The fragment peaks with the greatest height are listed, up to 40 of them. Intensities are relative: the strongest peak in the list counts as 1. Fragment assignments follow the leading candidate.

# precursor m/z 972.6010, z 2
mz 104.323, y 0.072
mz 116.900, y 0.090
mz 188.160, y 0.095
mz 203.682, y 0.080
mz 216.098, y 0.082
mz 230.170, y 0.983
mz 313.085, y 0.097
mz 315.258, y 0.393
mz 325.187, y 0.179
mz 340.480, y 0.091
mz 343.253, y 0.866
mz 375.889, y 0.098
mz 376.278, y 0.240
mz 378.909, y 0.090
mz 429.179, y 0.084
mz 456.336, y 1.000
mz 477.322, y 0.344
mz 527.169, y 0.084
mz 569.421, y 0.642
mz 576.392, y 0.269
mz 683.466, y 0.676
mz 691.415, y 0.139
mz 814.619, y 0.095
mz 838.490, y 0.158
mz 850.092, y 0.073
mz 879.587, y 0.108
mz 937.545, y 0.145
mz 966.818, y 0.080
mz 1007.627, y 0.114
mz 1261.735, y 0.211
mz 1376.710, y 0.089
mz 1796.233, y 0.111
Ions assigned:
* 230.17 = cleaved tag
* 315.26 = a1
* 325.19 = int. LNP
* 343.25 = b1
* 376.28 = y1
* 456.34 = b2
* 477.32 = y2
* 569.42 = b3
* 576.39 = y3
* 683.47 = b4
* 691.42 = y4
* 838.49 = y5
* 879.59 = b6
* 937.55 = y6
* 1007.63 = b7
* 1261.74 = y9
Peptide call: [TMT6plex]-ILLNPVQVFDVTK[TMT6plex] - 99%
Modified residues: a TMT 6/10/11-plex tag on the N-terminus and a TMT 6/10/11-plex tag on K13
Monoisotopic mass: 1943.1861 Da
Precursor error: +0.7 ppm
Intensity explained: 82%
Cleavages seen: 11 of 12
Order taken from the database: P5-V6

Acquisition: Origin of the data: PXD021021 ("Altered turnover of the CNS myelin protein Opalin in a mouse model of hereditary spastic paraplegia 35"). This one is from Mus musculus. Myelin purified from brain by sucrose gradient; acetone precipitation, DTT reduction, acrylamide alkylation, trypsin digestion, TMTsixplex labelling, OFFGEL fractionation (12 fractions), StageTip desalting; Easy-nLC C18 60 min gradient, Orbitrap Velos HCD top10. The sample: material: brain myelin; mixed conditions: wild type and FA2H knockout at 6, 13 and 17 months. The protease here was trypsin. Instrument = LTQ Orbitrap Velos. These are deconvoluted peaks, so an ion of higher charge, the precursor included, can appear at its 1+ m/z.